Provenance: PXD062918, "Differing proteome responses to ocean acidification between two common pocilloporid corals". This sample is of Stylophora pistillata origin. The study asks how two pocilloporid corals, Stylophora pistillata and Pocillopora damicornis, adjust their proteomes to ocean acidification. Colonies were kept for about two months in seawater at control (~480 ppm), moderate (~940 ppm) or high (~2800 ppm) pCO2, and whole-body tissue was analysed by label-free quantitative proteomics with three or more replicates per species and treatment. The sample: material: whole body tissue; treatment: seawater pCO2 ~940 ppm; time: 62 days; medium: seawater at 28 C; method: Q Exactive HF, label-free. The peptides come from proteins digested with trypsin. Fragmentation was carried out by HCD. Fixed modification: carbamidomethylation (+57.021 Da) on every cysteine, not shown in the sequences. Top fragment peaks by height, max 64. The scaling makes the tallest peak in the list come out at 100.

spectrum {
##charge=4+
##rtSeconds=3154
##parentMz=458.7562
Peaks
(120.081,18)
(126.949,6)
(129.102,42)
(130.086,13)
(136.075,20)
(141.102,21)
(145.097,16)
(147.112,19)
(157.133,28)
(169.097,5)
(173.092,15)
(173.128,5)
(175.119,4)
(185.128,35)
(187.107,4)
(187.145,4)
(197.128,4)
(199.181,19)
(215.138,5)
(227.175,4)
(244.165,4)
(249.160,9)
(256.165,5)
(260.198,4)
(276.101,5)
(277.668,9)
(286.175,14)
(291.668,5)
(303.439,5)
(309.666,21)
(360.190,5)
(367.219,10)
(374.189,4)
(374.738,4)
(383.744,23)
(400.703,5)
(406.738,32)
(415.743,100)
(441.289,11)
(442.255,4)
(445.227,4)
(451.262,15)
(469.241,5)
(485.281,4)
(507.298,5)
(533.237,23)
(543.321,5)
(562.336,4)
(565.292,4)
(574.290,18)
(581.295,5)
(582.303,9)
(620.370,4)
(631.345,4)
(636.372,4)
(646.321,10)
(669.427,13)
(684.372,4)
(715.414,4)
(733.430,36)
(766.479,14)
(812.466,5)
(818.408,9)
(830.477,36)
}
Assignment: M[Oxidation]QKEITALAPPTM[Oxidation]KIK, confident
Chemical formula: C80H142N20O24S2
Explained intensity: 74%
Measured neutral mass: 1830.996 Da
Marked peaks: 147.112 is y(1) | 260.198 is y(2) | 636.372 is y(5) | 733.430 is y(6) | 367.219 is y(6)++ | 830.477 is y(7) | 415.743 is y(7)++ | 451.262 is y(8)++ | 543.321 is y(10)++ | 562.336 is y(15)+++ | 276.101 is b(2) | 533.237 is b(4) | 646.321 is b(5) | 374.189 is b(6)++ | 818.408 is b(7) | 129.102 is y(1)-H2O | 130.086 is y(1)-NH3 | 669.427 is y(6)-CH4SO | 715.414 is y(6)-H2O | 766.479 is y(7)-CH4SO | 812.466 is y(7)-H2O | 383.744 is y(7)-CH4SO++ | 406.738 is y(7)-H2O++ | 442.255 is y(8)-H2O++ | 469.241 is b(4)-CH4SO | 400.703 is b(7)-H2O++ | 141.102 is internal AP-CO | 145.097 is internal TA-CO | 157.133 is internal AL-CO | 169.097 is internal AP | 173.092 is internal TA | 185.128 is internal AL | 187.145 is internal IT-CO | 197.128 is internal IT-H2O | 215.138 is internal IT | 256.165 is internal ALA | 286.175 is internal ITA | 684.372 is internal PPTM[Oxidation]KI